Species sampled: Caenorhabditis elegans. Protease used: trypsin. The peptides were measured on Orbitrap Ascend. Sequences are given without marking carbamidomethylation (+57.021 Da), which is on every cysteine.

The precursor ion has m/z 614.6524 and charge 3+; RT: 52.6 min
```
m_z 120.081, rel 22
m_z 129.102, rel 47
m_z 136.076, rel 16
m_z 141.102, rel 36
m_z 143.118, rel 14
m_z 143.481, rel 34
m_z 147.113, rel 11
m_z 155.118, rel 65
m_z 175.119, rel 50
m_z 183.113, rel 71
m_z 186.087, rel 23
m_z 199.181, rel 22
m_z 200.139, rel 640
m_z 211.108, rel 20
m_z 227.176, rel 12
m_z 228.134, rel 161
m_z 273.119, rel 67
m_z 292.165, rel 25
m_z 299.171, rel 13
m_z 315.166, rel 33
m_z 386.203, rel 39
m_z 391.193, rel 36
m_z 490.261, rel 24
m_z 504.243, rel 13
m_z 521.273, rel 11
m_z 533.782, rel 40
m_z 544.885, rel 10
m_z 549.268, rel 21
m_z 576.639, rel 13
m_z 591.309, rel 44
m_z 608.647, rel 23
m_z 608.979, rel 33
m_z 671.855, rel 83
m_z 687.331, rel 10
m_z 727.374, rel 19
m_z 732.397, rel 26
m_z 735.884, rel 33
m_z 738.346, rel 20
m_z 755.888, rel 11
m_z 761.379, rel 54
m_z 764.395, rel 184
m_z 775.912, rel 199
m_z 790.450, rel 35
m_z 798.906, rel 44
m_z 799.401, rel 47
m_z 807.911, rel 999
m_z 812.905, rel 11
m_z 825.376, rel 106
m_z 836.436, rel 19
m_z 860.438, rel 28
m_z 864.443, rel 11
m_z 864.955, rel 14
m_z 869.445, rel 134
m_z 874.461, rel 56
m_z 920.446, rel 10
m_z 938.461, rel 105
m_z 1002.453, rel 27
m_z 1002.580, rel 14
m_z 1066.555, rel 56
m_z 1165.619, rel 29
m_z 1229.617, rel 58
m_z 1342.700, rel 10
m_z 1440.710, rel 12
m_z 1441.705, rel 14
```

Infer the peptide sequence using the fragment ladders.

With m/z 614.6524 and charge 3+, the precursor has a neutral mass of 1840.935 Da.

y ladder, read from the C-terminal end, beginning with water plus a proton (19.018):
y1 175.119: +156.101 = R
y3 391.193: +216.074 = a gap consistent with D + T, or E + S
y4 490.261: +99.068 = V
y5 591.309: +101.048 = T
y6 738.346: +147.037 = M(+15.99)
y7 825.376: +87.030 = S
y8 938.461: +113.085 = L/I
y9 1066.555: +128.094 = K
y10 1229.617: +163.062 = Y
y11 1342.700: +113.083 = L/I
Step from the last y ion to MH+: 499.24 = a gap (residues unknown)

b ions read from the N-terminal end; the starting point is a proton (1.007):
b2 228.134: +227.127 = a gap consistent with A + R, or L/I + N, or Q + V
b3 315.166: +87.032 = S

Joining the ladders at b 315.166 and y 1342.700: 185.08 = a gap consistent with A + N, or G + Q

That gives (227.127 Da)S(185.08 Da)LYKLSM(ox)TV(216.074 Da)R; these steps do not settle the rest. L stands for leucine or isoleucine, which have the same mass.

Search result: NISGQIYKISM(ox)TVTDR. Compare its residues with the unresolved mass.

The gap of 227.127 is NI, calculated 227.127.
The gap of 185.08 is GQ, calculated 185.080.
The gap of 216.074 is TD, calculated 216.075.
Its calculated mass is 1840.935 Da, and the precursor gives 1840.935.

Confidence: secure
Assigned peaks:
y14(2+): 807.911
a2: 200.139
y14-CH4SO(2+): 775.912
y13(2+): 764.395
b2: 228.134
y7: 825.376
y8: 938.461
y11(2+): 671.855
y2-NH3: 273.119
y10: 1229.617
y9: 1066.555
y8-CH4SO: 874.461
y7-CH4SO: 761.379
y1: 175.119
y14-NH3(2+): 799.401
y5: 591.309
y14-H2O(2+): 798.906
y9(2+): 533.782
int(ISGQ): 386.203
y3: 391.193
b3: 315.166
y12(2+): 735.884
precursor-NH3(3+): 608.979
y10-CH4SO: 1165.619
y13-CH4SO(2+): 732.397
int(YK): 292.165
y4: 490.261
int(GQ): 186.087
precursor-H2O(3+): 608.647
b2-NH3: 211.108
y6: 738.346
y12-NH3(2+): 727.374
imm(Y): 136.076
int(GQI): 299.171
y15(3+): 576.639
y13-NH3(2+): 755.888
y11: 1342.700
y8-H2O: 920.446